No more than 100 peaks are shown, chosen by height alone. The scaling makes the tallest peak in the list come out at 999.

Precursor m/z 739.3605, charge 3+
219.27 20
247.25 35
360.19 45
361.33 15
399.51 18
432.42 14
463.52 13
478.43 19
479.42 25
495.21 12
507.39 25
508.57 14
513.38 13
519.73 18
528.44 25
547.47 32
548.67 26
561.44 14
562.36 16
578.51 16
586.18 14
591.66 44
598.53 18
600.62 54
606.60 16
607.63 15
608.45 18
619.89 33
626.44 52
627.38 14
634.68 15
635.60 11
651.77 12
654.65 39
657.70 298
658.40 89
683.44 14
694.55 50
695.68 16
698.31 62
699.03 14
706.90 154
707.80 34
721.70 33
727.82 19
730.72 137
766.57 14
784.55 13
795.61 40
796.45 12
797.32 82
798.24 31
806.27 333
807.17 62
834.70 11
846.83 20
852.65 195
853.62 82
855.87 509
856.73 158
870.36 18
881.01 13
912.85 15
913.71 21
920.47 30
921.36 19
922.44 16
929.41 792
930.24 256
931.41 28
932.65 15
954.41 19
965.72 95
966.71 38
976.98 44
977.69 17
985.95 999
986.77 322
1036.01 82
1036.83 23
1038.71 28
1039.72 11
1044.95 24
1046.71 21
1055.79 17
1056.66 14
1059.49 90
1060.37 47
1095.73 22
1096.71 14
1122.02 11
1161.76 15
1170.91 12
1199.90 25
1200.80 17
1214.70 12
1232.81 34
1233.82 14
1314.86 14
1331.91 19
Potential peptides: {"VFLFVESSHDEEYRPAYK": "99%"}
Modifications: none; Theoretical neutral mass: 2215.0586 Da; Explained intensity: 51%; Bond coverage: 9 of 17; Protein match: Protein disulfide-isomerase (SELMODRAFT_142613, D8R0G0); Location: 265-282; Precursor neutral mass: 2215.060 Da; Stretches of unproven order: E6-S8, Y13-K18
Ions assigned: a2 = 219.27, b2 = 247.25, b3 = 360.19, b3+i = 361.33, b4 = 507.39, y8^2 = 528.44, y10^2 = 654.65, y16^3 = 657.70, y6 = 797.32, y6+i = 798.24, y13^2 = 806.27, y14^2 = 855.87, y15^2 = 929.41, y16^2 = 985.95, b9 = 1046.71, y17^2 = 1059.49

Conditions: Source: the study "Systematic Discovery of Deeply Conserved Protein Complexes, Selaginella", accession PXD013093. Sample source (organism): Selaginella moellendorffii. The sample: run type: fraction series; material: green tissue; extract: native protein extract, size exclusion chromatography; fraction: SEC fraction 23. The digesting enzyme was trypsin. The measurements were made on Orbitrap Fusion Lumos. MS2 resolution: low (0.5 m/z tolerance).